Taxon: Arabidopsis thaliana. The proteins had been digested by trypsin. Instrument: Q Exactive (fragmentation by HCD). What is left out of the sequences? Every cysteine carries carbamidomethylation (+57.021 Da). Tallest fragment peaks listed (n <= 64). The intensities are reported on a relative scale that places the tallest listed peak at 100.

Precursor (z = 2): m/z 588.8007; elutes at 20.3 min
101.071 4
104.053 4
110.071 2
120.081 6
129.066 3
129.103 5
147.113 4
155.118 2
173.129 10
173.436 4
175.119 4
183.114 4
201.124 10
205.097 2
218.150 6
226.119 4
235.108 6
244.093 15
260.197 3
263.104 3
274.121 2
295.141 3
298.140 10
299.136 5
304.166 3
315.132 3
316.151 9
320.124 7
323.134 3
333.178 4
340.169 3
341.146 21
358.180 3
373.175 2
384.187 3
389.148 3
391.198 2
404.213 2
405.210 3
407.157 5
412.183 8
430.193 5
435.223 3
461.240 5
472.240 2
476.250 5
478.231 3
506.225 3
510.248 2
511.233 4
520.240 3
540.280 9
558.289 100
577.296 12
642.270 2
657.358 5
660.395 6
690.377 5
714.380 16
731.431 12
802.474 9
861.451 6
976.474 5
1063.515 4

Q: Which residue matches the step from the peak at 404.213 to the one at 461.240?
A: The distance between the peaks is 57.027, which fits the residue mass of glycine (G), 57.021.

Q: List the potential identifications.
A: LSDFGVPGADAK
Match confidence: high, 99%

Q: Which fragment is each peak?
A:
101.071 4 int. GA-CO
104.053 4 ?
110.071 2 ?
120.081 6 imm. F
129.066 3 int. GA
129.103 5 y1-H2O
147.113 4 y1
155.118 2 ?
173.129 10 a2
173.436 4 ?
175.119 4 ?
183.114 4 b2-H2O
201.124 10 b2
205.097 2 int. FG
218.150 6 y2
226.119 4 int. PGA
235.108 6 int. DF-CO
244.093 15 int. GAD
260.197 3 ?
263.104 3 int. DF
274.121 2 ?
295.141 3 ?
298.140 10 b3-H2O
299.136 5 ?
304.166 3 int. FGV
315.132 3 int. GADA
316.151 9 b3
320.124 7 int. DFG
323.134 3 ?
333.178 4 y3
340.169 3 ?
341.146 21 int. PGAD
358.180 3 ?
373.175 2 ?
384.187 3 ?
389.148 3 ?
391.198 2 ?
404.213 2 y4
405.210 3 ?
407.157 5 int. SDFG
412.183 8 int. PGADA
430.193 5 ?
435.223 3 ?
461.240 5 y5
472.240 2 ?
476.250 5 ?
478.231 3 ?
506.225 3 ?
510.248 2 ?
511.233 4 ?
520.240 3 b5
540.280 9 y6-H2O
558.289 100 y6
577.296 12 ?
642.270 2 ?
657.358 5 y7
660.395 6 ?
690.377 5 ?
714.380 16 y8
731.431 12 ?
802.474 9 ?
861.451 6 y9
976.474 5 y10
1063.515 4 y11

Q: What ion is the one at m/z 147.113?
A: Ion: y1. m/z: 147.113. Corresponds to the last residue (K), charge 1+.

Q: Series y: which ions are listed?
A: y1, y2, y3, y4, y5, y6, y7, y8, y9, y10 and y11.

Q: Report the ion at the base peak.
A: At m/z 558.289: y6, corresponding to the last 6 residues (PGADAK), charge 1+.